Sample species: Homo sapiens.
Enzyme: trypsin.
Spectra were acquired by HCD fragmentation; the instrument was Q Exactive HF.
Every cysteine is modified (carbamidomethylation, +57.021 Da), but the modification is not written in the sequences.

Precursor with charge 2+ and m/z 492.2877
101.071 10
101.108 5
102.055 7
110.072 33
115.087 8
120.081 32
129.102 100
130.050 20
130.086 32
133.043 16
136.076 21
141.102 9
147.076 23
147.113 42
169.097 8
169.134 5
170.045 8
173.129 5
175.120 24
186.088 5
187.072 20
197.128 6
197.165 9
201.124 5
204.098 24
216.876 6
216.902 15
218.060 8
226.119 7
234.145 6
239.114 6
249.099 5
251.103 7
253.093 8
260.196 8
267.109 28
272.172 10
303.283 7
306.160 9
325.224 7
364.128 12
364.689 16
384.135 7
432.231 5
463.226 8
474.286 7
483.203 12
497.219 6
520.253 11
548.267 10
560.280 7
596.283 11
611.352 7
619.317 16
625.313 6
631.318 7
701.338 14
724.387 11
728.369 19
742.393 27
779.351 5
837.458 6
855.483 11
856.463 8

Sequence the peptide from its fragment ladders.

The precursor sits at m/z 492.2877 with charge 2+, so the neutral mass is 982.561 Da.

Reading from the C-terminal end, the y series starts at water plus a proton (19.018):
y1 147.113: +128.095 = K
y2 260.196: +113.083 = L/I
y4 474.286: +214.090 = possibly D + V (order not shown)
y5 611.352: +137.066 = H
y6 742.393: +131.041 = M
y7 855.483: +113.090 = L/I
From the last y ion to the intact peptide (MH+): 128.09 = K

b series, read from the N-terminus, starting from a proton (1.007):
b? 625.313: +624.306 = a gap of unknown composition
b? 724.387: +99.074 = V
b? 837.458: +113.071 = L/I
From the end of the b ladder to the whole peptide (MH+, less water): 128.10 = K

Given the precursor mass, the b ion at 625.313 and the y ion at 474.286 break bonds that are 115.02 apart: D

Peptide: KIMHDVIK | calculated mass: 982.563 Da. These steps cannot tell L from I.

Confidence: high
Labelled peaks:
mz,ion
147.113,y1
260.196,y2
474.286,y4
611.352,y5
742.393,y6
855.483,y7
625.313,b5
724.387,b6
837.458,b7
129.102,y1-H2O
130.086,y1-NH3
101.108,a1
384.135,internal-MHD
483.203,internal-MHDV
497.219,internal-IMHD
110.072,immonium H